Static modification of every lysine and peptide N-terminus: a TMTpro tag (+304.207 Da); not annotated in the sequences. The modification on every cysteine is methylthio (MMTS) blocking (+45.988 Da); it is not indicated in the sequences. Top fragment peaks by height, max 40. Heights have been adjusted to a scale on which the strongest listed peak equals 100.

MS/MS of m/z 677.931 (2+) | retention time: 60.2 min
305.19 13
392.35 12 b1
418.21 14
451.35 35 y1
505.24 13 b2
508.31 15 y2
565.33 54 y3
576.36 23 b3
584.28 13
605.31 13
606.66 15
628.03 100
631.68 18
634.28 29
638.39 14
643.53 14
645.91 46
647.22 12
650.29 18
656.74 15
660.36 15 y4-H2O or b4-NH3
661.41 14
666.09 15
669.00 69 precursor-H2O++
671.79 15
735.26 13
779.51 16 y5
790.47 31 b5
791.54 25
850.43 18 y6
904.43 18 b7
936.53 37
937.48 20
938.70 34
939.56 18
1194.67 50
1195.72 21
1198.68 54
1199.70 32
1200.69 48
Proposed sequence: SLATLGGK 98%
Calculated monoisotopic mass: 1353.8477 Da; Share of listed intensity explained: 30%; Bonds covered: 6 of 7; Protein match: BRCA2-interacting transcriptional repressor EMSY (EMSY, Q7Z589); Species: Homo sapiens; Precursor neutral mass: 1353.847 Da; Residues the ladder does not order: T4-L5

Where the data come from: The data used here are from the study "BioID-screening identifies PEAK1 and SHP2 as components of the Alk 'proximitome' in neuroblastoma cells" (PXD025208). Organism of origin: Homo sapiens. Sample details: strain: neuroblastoma cell line expressing inducible ALK-BirA*; material: cells; extract: streptavidin pull-down of biotinylated proteins. Proteolysis was carried out with trypsin. Instrument used: Orbitrap Fusion Lumos. Fragmentation used: CID. MS2 resolution: low (0.5 m/z tolerance).